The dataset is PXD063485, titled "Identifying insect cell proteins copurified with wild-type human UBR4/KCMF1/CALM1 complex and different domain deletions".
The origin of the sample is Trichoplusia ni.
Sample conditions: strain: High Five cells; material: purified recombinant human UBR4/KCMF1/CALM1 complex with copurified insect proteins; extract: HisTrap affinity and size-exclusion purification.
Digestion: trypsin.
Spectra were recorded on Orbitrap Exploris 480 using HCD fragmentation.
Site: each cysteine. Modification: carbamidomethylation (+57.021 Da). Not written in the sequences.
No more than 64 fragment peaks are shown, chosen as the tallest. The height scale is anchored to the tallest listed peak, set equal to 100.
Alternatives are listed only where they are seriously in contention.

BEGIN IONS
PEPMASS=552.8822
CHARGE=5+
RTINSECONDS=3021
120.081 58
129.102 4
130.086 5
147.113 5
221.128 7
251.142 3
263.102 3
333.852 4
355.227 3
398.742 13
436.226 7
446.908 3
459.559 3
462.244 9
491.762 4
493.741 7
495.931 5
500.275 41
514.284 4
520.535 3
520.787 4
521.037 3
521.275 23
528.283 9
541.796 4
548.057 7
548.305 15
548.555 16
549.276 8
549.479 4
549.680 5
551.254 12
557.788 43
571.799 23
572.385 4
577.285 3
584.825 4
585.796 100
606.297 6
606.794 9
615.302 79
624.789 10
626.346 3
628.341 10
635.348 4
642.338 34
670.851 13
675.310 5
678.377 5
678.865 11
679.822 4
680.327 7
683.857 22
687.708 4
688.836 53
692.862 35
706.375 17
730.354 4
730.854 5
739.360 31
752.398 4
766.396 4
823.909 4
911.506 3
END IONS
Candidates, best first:
1) DSRAVIRENELTFDDGANRGGRPSK [good, 90%]
Modifications: none | Calculated mass: 2759.3699 Da | Intensity explained: 71% | Cleavages seen: 8 of 24 | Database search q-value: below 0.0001 | Order taken from the database: D1-N9, G16-S24
Fragment assignments:
585.796 → b(10)++
615.302 → y(12)++
120.081 → Imm-F
688.836 → y(13)++
557.788 → y(11)++
500.275 → y(10)++
692.862 → b(12)++
642.338 → b(11)++
739.360 → y(14)++
521.275 → b(9)++
683.857 → b(12)-H2O++
606.794 → y(12)-NH3++
462.244 → b(12)+++
549.276 → parent-H2O^5
680.327 → y(13)-NH3++
606.297 → y(12)-H2O++
730.854 → y(14)-NH3++
130.086 → y(1)-NH3
147.113 → y(1)
549.680 → parent-NH3^5 iso1
491.762 → y(10)-NH3++
766.396 → b(13)++
333.852 → y(10)+++
129.102 → y(1)-H2O
730.354 → y(14)-H2O++
549.479 → parent-NH3^5
823.909 → b(14)++
459.559 → y(13)+++
263.102 → internal FD
577.285 → b(10)-NH3++